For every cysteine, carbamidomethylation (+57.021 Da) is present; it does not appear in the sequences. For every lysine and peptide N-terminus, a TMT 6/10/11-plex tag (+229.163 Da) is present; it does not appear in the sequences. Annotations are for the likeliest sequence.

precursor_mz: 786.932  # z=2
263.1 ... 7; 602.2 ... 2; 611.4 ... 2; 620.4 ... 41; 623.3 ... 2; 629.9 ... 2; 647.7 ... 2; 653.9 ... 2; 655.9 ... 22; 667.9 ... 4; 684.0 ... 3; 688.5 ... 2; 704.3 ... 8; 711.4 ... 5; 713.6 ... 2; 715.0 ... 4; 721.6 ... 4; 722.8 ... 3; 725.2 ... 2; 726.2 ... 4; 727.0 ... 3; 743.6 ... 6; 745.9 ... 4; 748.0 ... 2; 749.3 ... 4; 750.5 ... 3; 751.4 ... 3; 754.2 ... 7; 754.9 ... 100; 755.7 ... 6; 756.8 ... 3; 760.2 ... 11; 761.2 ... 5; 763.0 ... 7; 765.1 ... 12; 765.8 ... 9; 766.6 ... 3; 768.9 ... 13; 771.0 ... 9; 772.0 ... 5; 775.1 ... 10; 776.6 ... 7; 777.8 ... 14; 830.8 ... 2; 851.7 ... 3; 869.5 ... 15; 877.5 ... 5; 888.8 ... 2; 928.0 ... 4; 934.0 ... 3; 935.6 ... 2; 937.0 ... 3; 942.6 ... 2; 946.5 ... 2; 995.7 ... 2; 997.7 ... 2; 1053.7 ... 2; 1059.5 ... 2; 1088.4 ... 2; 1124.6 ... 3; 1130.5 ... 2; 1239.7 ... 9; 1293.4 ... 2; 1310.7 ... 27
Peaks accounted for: y2 at 263.1; y7 at 704.3; y11 at 1088.4; b4 at 711.4; b6 at 869.5; b8 at 1053.7; b9 at 1124.6; b10 at 1239.7; b10(2+) at 620.4; b11 at 1310.7; b11(2+) at 655.9; parent-18(2+) at 777.8
Proposed peptide: RVIISAPSADAPM[+15.9949]
Reliability: 95%
Calculated monoisotopic mass: 1571.8544 Da
Backbone bonds with an ion: 7 of 12
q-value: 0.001
Observed mass: 1571.849 Da
Residues whose order the peaks leave open: R1-V2, S5-A6, P7-S8, P12-M13

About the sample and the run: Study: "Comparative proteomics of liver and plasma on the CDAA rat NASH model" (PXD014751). The sample derives from Rattus norvegicus. Recorded for this sample: strain: Han Wistar (RjHan:WI); time: 12 weeks on diet; diet: CDAA and CSAA animals mixed in one TMT plex. Enzyme: trypsin. Recorded with CID fragmentation (instrument: Orbitrap Fusion Lumos). Fragment tolerance: 0.5 m/z.